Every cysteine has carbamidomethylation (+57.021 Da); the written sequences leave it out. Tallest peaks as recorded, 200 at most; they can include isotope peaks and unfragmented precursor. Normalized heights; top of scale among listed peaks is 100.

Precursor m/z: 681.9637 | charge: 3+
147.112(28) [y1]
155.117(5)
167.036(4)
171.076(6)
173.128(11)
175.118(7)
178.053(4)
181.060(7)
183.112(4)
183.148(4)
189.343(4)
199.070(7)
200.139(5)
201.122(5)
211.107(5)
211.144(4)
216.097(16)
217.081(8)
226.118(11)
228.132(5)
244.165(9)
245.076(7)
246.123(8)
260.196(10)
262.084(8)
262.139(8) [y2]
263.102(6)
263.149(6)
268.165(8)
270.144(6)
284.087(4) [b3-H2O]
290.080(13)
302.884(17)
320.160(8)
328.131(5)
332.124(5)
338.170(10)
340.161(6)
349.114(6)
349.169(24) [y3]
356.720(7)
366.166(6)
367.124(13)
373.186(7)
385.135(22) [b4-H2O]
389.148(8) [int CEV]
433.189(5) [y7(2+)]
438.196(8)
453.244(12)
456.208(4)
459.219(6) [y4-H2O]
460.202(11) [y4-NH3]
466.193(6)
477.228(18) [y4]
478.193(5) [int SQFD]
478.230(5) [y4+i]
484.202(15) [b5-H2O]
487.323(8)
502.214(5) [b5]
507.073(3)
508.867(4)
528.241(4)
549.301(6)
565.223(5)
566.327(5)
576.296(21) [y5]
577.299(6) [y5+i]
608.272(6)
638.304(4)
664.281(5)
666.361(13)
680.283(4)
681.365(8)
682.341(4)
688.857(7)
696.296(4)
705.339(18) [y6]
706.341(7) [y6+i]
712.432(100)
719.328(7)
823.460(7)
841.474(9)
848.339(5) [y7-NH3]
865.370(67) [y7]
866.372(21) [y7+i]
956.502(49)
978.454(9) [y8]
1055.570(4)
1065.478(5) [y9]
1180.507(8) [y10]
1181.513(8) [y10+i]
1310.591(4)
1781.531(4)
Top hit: EGDTVSQFDSICEVQSDK [firm]
Formula: C83H130N22O36S; Share of listed intensity explained: 36%; Species: Mus musculus; Stretches of unproven order: E1-V5, S6-F8

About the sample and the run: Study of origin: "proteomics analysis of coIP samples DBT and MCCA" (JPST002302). organism=Mus musculus. Sample conditions: genotype: wild type; treatment: anti-DBT antibody pull-down. Digestion: trypsin. How were the spectra acquired? On Q Exactive, using HCD.